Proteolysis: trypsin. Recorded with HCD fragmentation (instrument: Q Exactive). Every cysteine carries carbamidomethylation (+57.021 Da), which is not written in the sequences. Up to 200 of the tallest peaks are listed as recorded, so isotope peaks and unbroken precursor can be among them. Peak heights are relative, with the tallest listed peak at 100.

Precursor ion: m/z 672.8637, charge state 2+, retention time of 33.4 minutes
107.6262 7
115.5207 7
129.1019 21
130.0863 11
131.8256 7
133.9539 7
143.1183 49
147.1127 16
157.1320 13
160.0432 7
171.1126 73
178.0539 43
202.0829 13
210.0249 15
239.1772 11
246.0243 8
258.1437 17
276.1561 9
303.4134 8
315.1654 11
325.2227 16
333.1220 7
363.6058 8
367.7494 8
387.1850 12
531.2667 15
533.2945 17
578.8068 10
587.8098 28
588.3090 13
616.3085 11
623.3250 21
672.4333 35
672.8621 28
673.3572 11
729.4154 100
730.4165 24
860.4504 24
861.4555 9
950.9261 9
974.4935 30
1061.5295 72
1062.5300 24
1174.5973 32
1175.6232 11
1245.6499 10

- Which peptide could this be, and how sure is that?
  #1 VALSNMPVKEEK (prob. 0.99)

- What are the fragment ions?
  y6 (729.4154), b2 (171.1126), y9 (1061.5295), a2 (143.1183), y10 (1174.5973), y8 (974.4935), precursor²⁺ (672.8621), y10²⁺ (587.8098), y6 iso1 (730.4165), y9 iso1 (1062.5300), y7 (860.4504), y11²⁺ (623.3250), y1-H2O (129.1019), y4 (533.2945), y2-H2O (258.1437), y1 (147.1127), int. PVK (325.2227), y9²⁺ (531.2667), y10²⁺ iso1 (588.3090), int. SN (202.0829), y3-H2O (387.1850), y1-NH3 (130.0863), b6 (616.3085), int. LSN (315.1654), y11 (1245.6499), y10-H2O²⁺ (578.8068), y7 iso1 (861.4555), y2 (276.1561), int. SNM (333.1220)

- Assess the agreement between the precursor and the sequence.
  Taking 672.8632 as the calculated m/z, the error equals +0.7 ppm.

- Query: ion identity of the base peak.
  The signal at m/z 729.4154 is annotated y6: the last 6 residues (PVKEEK), charge 1+.

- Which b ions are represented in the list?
  b2 and b6.